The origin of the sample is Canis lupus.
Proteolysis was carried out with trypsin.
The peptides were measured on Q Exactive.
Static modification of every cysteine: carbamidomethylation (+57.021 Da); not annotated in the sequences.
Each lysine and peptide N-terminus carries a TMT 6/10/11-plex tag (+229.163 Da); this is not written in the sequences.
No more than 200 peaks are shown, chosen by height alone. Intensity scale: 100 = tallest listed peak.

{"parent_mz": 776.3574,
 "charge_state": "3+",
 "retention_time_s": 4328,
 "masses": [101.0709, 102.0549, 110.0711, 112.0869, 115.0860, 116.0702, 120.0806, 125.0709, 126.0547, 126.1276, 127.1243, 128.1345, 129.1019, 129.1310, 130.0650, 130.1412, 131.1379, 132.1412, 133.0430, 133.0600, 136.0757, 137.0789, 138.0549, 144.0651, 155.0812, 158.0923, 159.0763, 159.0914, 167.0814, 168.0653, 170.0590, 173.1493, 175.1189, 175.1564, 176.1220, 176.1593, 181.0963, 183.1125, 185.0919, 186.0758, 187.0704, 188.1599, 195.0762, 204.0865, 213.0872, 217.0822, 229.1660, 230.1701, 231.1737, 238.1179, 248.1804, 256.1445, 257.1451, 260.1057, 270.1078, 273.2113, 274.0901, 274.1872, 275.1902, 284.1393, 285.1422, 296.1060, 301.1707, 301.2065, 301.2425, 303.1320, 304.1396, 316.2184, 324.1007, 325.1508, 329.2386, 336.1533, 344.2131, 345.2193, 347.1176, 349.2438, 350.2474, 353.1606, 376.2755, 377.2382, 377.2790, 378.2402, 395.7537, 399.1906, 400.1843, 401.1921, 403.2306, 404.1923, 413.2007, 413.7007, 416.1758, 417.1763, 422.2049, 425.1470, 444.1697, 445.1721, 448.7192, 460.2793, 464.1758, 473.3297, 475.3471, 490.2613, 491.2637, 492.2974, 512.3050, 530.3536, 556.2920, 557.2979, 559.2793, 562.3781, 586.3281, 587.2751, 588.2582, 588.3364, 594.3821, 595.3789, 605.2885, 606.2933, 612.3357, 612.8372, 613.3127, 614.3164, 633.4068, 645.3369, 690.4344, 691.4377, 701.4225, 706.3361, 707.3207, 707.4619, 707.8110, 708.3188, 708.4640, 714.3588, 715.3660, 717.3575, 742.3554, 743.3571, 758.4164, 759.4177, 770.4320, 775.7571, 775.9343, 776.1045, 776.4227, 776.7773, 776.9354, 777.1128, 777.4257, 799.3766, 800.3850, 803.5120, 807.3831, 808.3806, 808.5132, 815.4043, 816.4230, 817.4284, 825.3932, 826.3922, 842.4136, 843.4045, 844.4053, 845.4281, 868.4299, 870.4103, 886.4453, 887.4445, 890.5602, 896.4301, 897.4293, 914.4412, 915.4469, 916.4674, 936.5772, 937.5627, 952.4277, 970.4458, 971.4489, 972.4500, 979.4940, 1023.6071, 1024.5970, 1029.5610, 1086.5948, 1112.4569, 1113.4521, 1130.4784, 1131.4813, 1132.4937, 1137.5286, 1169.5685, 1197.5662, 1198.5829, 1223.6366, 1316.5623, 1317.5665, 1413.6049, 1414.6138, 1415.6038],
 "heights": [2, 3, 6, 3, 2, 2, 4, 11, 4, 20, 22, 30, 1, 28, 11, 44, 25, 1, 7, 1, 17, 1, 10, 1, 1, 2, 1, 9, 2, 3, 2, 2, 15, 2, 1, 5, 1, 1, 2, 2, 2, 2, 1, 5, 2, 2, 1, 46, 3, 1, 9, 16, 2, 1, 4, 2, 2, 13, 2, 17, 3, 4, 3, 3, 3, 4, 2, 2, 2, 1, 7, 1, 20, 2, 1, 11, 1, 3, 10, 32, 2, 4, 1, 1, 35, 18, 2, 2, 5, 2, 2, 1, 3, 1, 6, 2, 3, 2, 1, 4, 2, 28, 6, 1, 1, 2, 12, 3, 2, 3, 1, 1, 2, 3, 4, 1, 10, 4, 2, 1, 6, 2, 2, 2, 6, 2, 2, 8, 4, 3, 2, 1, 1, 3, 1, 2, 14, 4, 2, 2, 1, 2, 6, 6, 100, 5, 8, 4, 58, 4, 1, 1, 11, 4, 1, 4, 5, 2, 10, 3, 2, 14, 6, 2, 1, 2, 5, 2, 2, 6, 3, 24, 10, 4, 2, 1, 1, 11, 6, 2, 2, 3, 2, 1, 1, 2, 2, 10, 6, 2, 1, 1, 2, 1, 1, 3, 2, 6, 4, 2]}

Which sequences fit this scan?
- NPDGETAPWCYTTN(+0.98)SEVR (99%)

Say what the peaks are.
y1 (175.12); y2 (274.19); y3 (403.23); y4 (490.26); y5 (605.29); y6 (706.34); y7 (807.38); y7²⁺ (404.19); y8 (970.45); y9 (1130.48); y10 (1316.56); y11 (1413.60); b1 (344.21); b3 (556.29); b4 (613.31); b5 (742.36); b6 (843.40); b7 (914.44); b9 (1197.57); y1-NH3 (158.09); y5-H2O (587.28); y5-NH3 (588.26); y8-H2O (952.43); y9-H2O (1112.46); y9-NH3 (1113.45); b6-H2O (825.39); b7-H2O (896.43); a1 (316.22); a5 (714.36); a6 (815.40); a7 (886.45); internal-GE-CO (159.08); internal-PD-CO (185.09); internal-GE (187.07); internal-PD (213.09); internal-TN(+0.98) (217.08); internal-PW-CO (256.14); internal-PDG (270.11); internal-PW (284.14); internal-CY-CO (296.11); internal-CY (324.10); internal-WC (347.12); internal-CYT (425.15); internal-PWC (444.17); immonium E (102.05); immonium R-NH3 (112.09); immonium C(cam) (133.04); immonium Y (136.08); immonium W (159.09); tag ion (230.17); reporter (126.13); reporter (127.12); reporter (128.13); reporter (129.13); reporter (130.14); reporter (131.14); reporter 13C (132.14); immonium Y 13C (137.08); y1 13C (176.12); tag ion 13C (231.17); internal-PW-CO 13C (257.15); y2 13C (275.19); internal-PW 13C (285.14); b1 13C (345.22); internal-PWC 13C (445.17); y4 13C (491.26); b3 13C (557.30); y5 13C (606.29); b4 13C (614.32); a5 13C (715.37); b5 13C (743.36); y7 13C (808.38); b6-H2O 13C (826.39); b6 13C (844.41); a7 13C (887.44); b7-H2O 13C (897.43); b7 13C (915.45); y8 13C (971.45); y8 13C2 (972.45); y9 13C (1131.48); y9 13C2 (1132.49); y10 13C (1317.57); y11 13C (1414.61)